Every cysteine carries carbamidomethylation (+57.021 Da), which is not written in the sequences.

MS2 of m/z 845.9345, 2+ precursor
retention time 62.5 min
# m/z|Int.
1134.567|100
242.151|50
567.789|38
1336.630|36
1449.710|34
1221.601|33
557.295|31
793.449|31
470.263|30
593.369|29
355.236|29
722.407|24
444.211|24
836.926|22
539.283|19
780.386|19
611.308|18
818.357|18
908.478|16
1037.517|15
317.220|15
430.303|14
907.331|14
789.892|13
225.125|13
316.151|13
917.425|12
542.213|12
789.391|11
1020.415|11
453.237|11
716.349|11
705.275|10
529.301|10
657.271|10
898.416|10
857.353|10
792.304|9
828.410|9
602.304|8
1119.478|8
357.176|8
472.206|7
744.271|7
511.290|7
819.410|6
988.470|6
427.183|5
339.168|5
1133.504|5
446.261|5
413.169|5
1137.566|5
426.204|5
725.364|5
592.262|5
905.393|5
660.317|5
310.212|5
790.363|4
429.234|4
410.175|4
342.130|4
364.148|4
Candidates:
#1 LQLDSPEDAEYIVAK, high, 99%
Mods: none; Formula: C75H119N17O27; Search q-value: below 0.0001; Neutral mass: 1689.854 Da
Annotation: 1134.567 y_10, 242.151 b_2, 567.789 y_10^2, 1336.630 y_12, 1449.710 y_13, 1221.601 y_11, 557.295 b_5, 793.449 y_7, 470.263 b_4, 593.369 y_5, 355.236 b_3, 722.407 y_6, 444.211 internal QLDS, 836.926 precursor-H2O^2, 539.283 b_5-H2O, 780.386 y_14-H2O^2, 611.308 y_11^2, 908.478 y_8, 1037.517 y_9, 317.220 y_3, 430.303 y_4, 789.892 y_14^2 isotope, 225.125 b_2-NH3, 316.151 internal LDS, 542.213 internal PEDAE, 789.391 y_14^2, 453.237 b_4-NH3, 716.349 y_13-H2O^2, 705.275 internal PEDAEY, 529.301 a_5, 898.416 b_8, 602.304 y_11-H2O^2, 357.176 internal QLD, 413.169 internal PEDA, 725.364 y_13^2, 342.130 internal PED

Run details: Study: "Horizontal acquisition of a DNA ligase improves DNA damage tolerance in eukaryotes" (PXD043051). Material from Adineta vaga was analysed. Conditions of this sample: material: whole animal soluble protein extract. The sample was digested using trypsin. The instrument was timsTOF Pro.